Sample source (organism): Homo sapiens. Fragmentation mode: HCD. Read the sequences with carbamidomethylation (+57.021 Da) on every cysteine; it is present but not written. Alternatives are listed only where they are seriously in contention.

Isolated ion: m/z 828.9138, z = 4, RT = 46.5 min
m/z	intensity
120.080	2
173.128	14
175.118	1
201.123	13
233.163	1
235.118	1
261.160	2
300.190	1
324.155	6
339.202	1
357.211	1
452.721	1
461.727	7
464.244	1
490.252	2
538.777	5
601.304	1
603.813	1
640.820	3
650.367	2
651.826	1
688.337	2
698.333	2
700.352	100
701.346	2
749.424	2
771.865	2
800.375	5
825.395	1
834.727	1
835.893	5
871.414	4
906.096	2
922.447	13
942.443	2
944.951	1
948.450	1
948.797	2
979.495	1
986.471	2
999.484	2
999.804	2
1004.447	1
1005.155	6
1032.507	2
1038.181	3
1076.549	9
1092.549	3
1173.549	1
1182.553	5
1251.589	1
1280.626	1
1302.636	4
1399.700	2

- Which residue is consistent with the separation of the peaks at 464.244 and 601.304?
  For a gap of 137.060, the match is histidine (H), with residue mass 137.059.

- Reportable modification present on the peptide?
  Yes, report deamidation on N19.

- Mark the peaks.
  y1	175.118
y4	464.244
y5	601.304
y6	688.337
y7	825.395
y8	922.447
y8(2+)	461.727
y10	1092.549
y12	1280.626
y12(2+)	640.820
y13(2+)	698.333
y14(2+)	771.865
y15(2+)	800.375
y16(2+)	835.893
y17(2+)	871.414
y18(2+)	944.951
y22(2+)	1182.553
y26(3+)	948.450
y28(3+)	1005.155
y29(3+)	1038.181
b2	201.123
b3	300.190
b4	357.211
y8-H2O(2+)	452.721
y19-H2O(2+)	986.471
y22-H2O(2+)	1173.549
b4-H2O	339.202
a2	173.128
int(HP)	235.118
Imm-F	120.080

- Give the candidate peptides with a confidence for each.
    SLVGLQTLHPYNTFAAGFN[Deamidated]STGLPHSHSTTR [firm]

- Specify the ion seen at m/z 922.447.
  Ion: y8. m/z: 922.447. Corresponds to the last 8 residues (PHSHSTTR), charge 1+.

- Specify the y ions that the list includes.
  y1, y4, y5, y6, y7, y8, y10, y12, y13, y14, y15, y16, y17, y18, y22, y26, y28 and y29.